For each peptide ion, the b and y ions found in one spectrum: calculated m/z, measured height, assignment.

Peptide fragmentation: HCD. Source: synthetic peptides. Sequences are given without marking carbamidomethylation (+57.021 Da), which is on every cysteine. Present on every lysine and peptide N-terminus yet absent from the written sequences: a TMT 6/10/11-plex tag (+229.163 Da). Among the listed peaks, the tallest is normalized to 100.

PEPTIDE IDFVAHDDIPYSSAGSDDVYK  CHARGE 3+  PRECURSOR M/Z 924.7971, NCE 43
343.254 18 b1
376.276 41 y1
456.761 12 b6^2+
458.281 90 b2
514.274 33 b7^2+
539.339 46 y2
571.788 80 b8^2+
605.350 93 b3
628.330 3 b9^2+
638.407 26 y3
676.856 3 b10^2+
704.418 93 b4
753.434 15 y4
775.455 100 b5
868.461 6 y5
912.514 2 b6
955.493 3 y6
1012.515 10 y7
1027.541 4 b7
1083.552 5 y8
1142.568 18 b8
1170.584 4 y9
1255.652 2 b9
1257.616 4 y10
1517.732 1 y12

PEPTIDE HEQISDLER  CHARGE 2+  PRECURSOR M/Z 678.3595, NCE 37
175.119 92 y1
304.162 4 y2
367.229 39 b1
369.211 6 b4^2+
412.727 2 b5^2+
417.246 100 y3
470.240 31 b6^2+
496.272 31 b2
526.782 3 b7^2+
532.273 5 y4
591.304 4 b8^2+
619.305 8 y5
624.330 39 b3
732.389 9 y6
737.414 20 b4
824.446 10 b5
860.447 23 y7
939.473 75 b6
989.490 37 y8
1052.557 11 b7
1181.600 27 b8

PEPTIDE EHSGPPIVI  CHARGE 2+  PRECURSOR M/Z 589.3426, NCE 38
132.102 2 y1
231.170 7 y2
320.666 36 b4^2+
359.213 3 b1
369.193 100 b5^2+
417.719 23 b6^2+
474.261 17 b7^2+
496.272 10 b2
523.795 3 b8^2+
538.360 3 y5
583.304 6 b3
640.325 41 b4
737.378 4 b5
947.515 3 b7

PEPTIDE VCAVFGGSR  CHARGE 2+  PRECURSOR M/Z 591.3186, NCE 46
175.119 80 y1
262.151 6 y2
319.172 10 y3
329.239 53 b1
376.194 20 y4
489.269 83 b2
523.262 18 y5
560.306 100 b3
622.331 7 y6
659.375 49 b4
693.368 12 y7
806.443 7 b5
853.398 23 y8
863.465 5 b6

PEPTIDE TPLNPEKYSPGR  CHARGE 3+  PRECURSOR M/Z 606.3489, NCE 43
175.119 32 y1
232.140 2 y2
329.193 27 y3
331.218 100 b1
416.225 16 y4
428.271 2 b2
468.777 15 y6^2+
533.298 2 y7^2+
541.355 24 b3
579.289 15 y5
581.825 29 y8^2+
619.879 9 b7^2+
638.846 14 y9^2+
655.398 29 b4
695.388 7 y10^2+
701.411 4 b8^2+
743.914 36 y11^2+
744.927 9 b9^2+
821.964 3 b11^2+
881.493 5 b6
936.546 5 y6
1065.589 2 y7
1162.642 18 y8
1276.685 3 y9
1389.769 3 y10

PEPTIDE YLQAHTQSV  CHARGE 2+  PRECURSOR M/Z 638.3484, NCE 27
118.086 2 y1
205.118 2 y2
333.177 14 y3
393.234 3 b1
421.740 23 b5^2+
434.225 13 y4
472.264 45 b6^2+
506.318 4 b2
536.293 100 b7^2+
579.809 80 b8^2+
634.376 11 b3
642.321 4 y6
705.413 21 b4
770.379 1 y7
842.472 27 b5
883.463 1 y8
943.520 12 b6

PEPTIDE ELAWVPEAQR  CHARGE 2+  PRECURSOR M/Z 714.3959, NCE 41
175.119 53 y1
303.178 7 y2
359.213 74 b1
374.215 40 y3
472.297 48 b2
503.257 2 y4
543.334 100 b3
600.310 34 y5
699.378 11 y6
729.413 52 b4
828.482 20 b5
885.458 10 y7
956.495 11 y8
1054.577 1 b7
1069.579 12 y9

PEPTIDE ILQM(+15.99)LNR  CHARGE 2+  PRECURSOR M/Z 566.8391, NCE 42
175.119 100 y1
289.162 15 y2
343.254 99 b1
402.246 21 y3
456.338 84 b2
584.397 96 b3
677.340 1 y5
731.432 8 b4
790.424 3 y6

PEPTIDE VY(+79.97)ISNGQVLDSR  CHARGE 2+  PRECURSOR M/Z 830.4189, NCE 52
175.119 39 y1
262.151 100 y2
329.239 44 b1
377.178 4 y3
490.262 1 y4
572.268 33 b2
589.330 1 y5
685.352 9 b3
772.384 3 b4
774.410 2 y7
886.427 3 b5
943.449 3 b6
975.485 1 y9

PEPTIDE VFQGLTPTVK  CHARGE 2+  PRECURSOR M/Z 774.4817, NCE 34
329.239 42 b1
376.276 34 y1
475.344 12 y2
476.307 20 b2
604.366 18 b3
661.387 26 b4
673.445 58 y4
774.471 100 b5
875.519 23 b6
887.576 3 y6
944.598 12 y7
1072.656 4 y8
1073.619 5 b8
1172.688 3 b9
1219.725 8 y9

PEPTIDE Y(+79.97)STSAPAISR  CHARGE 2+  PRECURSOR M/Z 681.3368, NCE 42
175.119 100 y1
262.151 43 y2
351.201 4 y7^2+
375.235 14 y3
446.272 9 y4
473.200 39 b1
543.325 72 y5
560.232 15 b2
614.362 31 y6
661.280 18 b3
701.394 22 y7
748.312 29 b4
802.442 11 y8
819.349 87 b5
889.474 35 y9
916.401 6 b6
987.439 51 b7
1100.523 4 b8
1187.555 12 b9

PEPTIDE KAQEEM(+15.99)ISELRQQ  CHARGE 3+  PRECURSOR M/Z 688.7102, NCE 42
147.076 11 y1
275.135 9 y2
294.218 19 b1^2+
329.736 18 b2^2+
393.766 38 b3^2+
431.236 8 y3
458.287 53 b4^2+
522.808 100 b5^2+
544.320 57 y4
587.428 13 b1
596.326 21 b6^2+
652.868 3 b7^2+
658.465 4 b2
673.363 11 y5
696.384 4 b8^2+
760.395 31 y6
760.905 2 b9^2+
786.524 2 b3
873.479 19 y7
1044.609 7 b5

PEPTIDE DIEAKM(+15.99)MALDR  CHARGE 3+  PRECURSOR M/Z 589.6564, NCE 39
175.119 100 y1
290.146 3 y2
345.197 26 b1
403.230 3 y3
458.281 9 b2
474.267 6 y4
508.313 24 b5^2+
581.831 7 b6^2+
587.324 15 b3
590.823 2 y8^2+
605.308 7 y5
647.351 4 b7^2+
658.361 7 b4
682.870 4 b8^2+
711.886 2 y10^2+
796.925 5 b10^2+

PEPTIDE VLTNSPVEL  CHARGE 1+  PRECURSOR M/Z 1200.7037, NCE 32
329.239 41 b1
442.323 44 b2
457.266 13 y4
543.370 36 b3
657.413 60 b4
744.445 100 b5
841.498 6 b6
940.567 27 b7
1069.609 44 b8